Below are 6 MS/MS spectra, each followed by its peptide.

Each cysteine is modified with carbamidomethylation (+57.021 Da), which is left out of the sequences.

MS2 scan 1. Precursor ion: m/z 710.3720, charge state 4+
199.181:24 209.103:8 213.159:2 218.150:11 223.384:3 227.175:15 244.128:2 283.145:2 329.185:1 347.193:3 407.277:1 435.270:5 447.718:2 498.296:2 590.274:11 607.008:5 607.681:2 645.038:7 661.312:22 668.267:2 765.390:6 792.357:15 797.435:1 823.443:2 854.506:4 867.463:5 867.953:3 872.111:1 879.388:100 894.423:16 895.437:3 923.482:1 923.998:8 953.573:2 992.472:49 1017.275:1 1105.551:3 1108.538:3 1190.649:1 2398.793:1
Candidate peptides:
  LLAHSNEEVDKLKQQIISMANEEAK (prob. 99%)
Bond coverage: 14 of 24
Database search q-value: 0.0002
Peaks accounted for:
- 879.388: y8
- 992.472: y9
- 199.181: a2
- 661.312: y6
- 894.423: b8
- 227.175: b2
- 792.357: y7
- 218.150: y2
- 590.274: y5
- 209.103: internal AH
- 923.998: b16++
- 765.390: b7
- 435.270: b4
- 867.463: b15++
- 1105.551: y10
- 1108.538: b10
- 347.193: y3
- 447.718: b8++
- 244.128: internal DK
- 329.185: y3-H2O
- 407.277: a4
- 923.482: y16++

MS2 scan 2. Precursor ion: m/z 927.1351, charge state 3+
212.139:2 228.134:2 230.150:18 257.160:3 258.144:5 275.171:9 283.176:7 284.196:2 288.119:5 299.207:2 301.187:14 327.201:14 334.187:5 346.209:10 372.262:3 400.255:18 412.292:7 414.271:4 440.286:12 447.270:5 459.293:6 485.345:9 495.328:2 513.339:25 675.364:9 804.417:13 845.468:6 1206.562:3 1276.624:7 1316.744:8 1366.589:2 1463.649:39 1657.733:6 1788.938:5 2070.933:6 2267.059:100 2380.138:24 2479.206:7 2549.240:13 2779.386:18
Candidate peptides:
  TKAVIPVHLYGHPCDMDAVSELAQK (prob. 99%)
Bond coverage: 14 of 24
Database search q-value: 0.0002
Peaks accounted for:
- 2267.059: y20
- 1463.649: y13
- 513.339: b5
- 2380.138: y21
- 230.150: b2
- 400.255: b4
- 2779.386: precursor
- 301.187: b3
- 346.209: y3
- 675.364: y6
- 275.171: y2
- 485.345: a5
- 1316.744: b12
- 2479.206: y22
- 283.176: b3-H2O
- 412.292: internal KAVI
- 1657.733: y15
- 459.293: y4
- 845.468: y8
- 2070.933: y18
- 447.270: internal IPVH
- 334.187: internal PVH
- 258.144: y2-NH3
- 257.160: y2-H2O
- 1206.562: y11
- 372.262: a4
- 284.196: internal AVI
- 212.139: b2-H2O
- 1366.589: y12
- 299.207: internal KAV
- 495.328: b5-H2O

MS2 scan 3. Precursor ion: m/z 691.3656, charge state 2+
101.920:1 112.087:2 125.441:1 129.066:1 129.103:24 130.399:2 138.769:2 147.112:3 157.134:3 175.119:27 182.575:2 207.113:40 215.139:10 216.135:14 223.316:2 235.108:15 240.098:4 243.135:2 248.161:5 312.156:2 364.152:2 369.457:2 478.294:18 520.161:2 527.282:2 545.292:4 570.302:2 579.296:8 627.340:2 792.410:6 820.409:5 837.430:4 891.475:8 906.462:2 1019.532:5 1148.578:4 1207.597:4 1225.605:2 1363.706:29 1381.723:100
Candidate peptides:
  ELSKSPFDFRR (prob. 90%)
Bond coverage: 4 of 10
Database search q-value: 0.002
Peaks accounted for:
- 1381.723: precursor
- 175.119: y1
- 478.294: y3
- 215.139: a2
- 820.409: y6-NH3
- 1207.597: b10
- 545.292: b5
- 837.430: y6
- 906.462: y7-H2O
- 243.135: b2
- 570.302: y9++
- 527.282: b5-H2O
- 312.156: b3-H2O
- 112.087: Imm-R-NH3

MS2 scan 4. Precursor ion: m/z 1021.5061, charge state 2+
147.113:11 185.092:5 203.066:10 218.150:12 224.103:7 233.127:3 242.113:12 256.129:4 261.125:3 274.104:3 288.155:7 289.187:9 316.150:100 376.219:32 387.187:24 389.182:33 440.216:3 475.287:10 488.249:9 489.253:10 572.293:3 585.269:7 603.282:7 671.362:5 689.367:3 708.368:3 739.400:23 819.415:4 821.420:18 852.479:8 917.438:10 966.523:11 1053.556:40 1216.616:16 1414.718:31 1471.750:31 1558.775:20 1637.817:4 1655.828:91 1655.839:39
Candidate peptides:
  SDLAPSGPTYSNIYTVSAAK (prob. 99%)
Bond coverage: 16 of 19
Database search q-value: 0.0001
Peaks accounted for:
- 316.150: b3
- 1655.828: y16
- 1053.556: y10
- 376.219: y4
- 1414.718: y13
- 1471.750: y14
- 387.187: b4
- 739.400: y7
- 1558.775: y15
- 1216.616: y11
- 242.113: internal PSG
- 218.150: y2
- 147.113: y1
- 966.523: y9
- 203.066: b2
- 475.287: y5
- 289.187: y3
- 852.479: y8
- 224.103: internal PSG-H2O
- 288.155: a3
- 185.092: internal PS
- 1637.817: y16-H2O
- 256.129: internal APS
- 819.415: y16-H2O++
- 440.216: internal PSGPT

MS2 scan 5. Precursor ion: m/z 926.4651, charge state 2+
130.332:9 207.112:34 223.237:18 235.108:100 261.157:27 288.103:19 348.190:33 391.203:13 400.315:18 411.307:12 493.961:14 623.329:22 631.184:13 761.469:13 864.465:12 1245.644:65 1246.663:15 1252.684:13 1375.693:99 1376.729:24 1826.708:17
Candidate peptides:
  SFIEPYQNDRVEINK (prob. 90%)
Bond coverage: 4 of 14
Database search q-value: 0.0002
Peaks accounted for:
- 235.108: b2
- 1375.693: y11
- 207.112: a2
- 348.190: b3
- 261.157: y2

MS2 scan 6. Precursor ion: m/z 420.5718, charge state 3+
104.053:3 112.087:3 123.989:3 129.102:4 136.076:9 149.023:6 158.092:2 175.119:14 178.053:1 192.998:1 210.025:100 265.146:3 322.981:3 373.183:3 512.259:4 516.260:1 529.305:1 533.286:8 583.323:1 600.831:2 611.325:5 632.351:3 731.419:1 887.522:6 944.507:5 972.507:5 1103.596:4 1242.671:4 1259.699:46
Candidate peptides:
  RTDRVVNMIR (prob. 99%)
Bond coverage: 7 of 9
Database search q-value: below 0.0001
Peaks accounted for:
- 1259.699: precursor
- 175.119: y1
- 533.286: y4
- 887.522: y7
- 611.325: b5-NH3
- 972.507: b8
- 944.507: a8
- 512.259: b4-NH3
- 1103.596: y9
- 104.053: Imm-M
- 632.351: y5
- 373.183: b3
- 112.087: Imm-R-NH3
- 265.146: b4++
- 158.092: y1-NH3
- 516.260: y4-NH3
- 731.419: y6

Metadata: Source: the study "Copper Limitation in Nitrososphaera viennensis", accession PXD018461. Taxonomy: Nitrososphaera viennensis EN76. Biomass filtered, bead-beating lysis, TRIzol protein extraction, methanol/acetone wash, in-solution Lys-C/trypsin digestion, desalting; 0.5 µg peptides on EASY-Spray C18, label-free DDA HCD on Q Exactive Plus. Protease for the digest: trypsin. Measured on Q Exactive Plus. Processing: isotope clusters collapsed and converted to charge 1; other peaks left as measured.